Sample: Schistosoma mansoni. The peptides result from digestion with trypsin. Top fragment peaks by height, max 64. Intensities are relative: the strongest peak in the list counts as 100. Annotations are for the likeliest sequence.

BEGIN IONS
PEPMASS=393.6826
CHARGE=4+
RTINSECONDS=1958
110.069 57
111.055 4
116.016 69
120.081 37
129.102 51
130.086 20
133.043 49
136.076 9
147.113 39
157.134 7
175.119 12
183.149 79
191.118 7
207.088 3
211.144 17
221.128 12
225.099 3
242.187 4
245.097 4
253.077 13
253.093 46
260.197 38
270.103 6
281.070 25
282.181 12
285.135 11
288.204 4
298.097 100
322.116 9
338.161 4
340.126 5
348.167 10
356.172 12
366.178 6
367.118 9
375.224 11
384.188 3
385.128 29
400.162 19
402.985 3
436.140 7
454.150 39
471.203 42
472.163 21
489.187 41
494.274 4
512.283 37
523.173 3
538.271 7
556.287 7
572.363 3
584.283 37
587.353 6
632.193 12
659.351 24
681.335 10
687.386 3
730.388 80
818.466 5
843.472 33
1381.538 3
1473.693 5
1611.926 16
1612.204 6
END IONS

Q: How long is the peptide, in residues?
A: Residue count: 13.

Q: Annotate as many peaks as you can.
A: y1 +K = 147.113, y2 +L = 260.197, y3 +D = 375.224, y4 +H = 512.283, y5 +F = 659.351, y6 +A = 730.388, y7 +I = 843.472, b2 +C[Carbamidomethyl]H = 298.097, b3 +S = 385.128, b4 +S = 472.163, b5 +C[Carbamidomethyl] = 632.193, y1-H2O = 129.102, y1-NH3 = 130.086, y2-H2O = 242.187, y4-H2O = 494.274, b3-H2O = 367.118, b4-H2O = 454.150, a1 = 133.043, a2 = 270.103, internal PI-CO = 183.149, internal HS-H2O = 207.088, internal PI = 211.144, internal HS = 225.099, internal HD = 253.093, internal PIA = 282.181, internal FH = 285.135, internal AFH = 356.172, internal HDL = 366.178, internal FHD = 400.162, internal AFHD = 471.203, internal PIAFHD = 681.335, immonium H = 110.069, immonium F = 120.081

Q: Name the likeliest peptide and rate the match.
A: C[Carbamidomethyl]HSSC[Carbamidomethyl]PIAFHDLK [near certain, 99%]

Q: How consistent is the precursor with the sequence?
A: The computed m/z is 393.6828; the error is therefore -0.5 ppm.

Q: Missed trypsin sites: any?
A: No, none.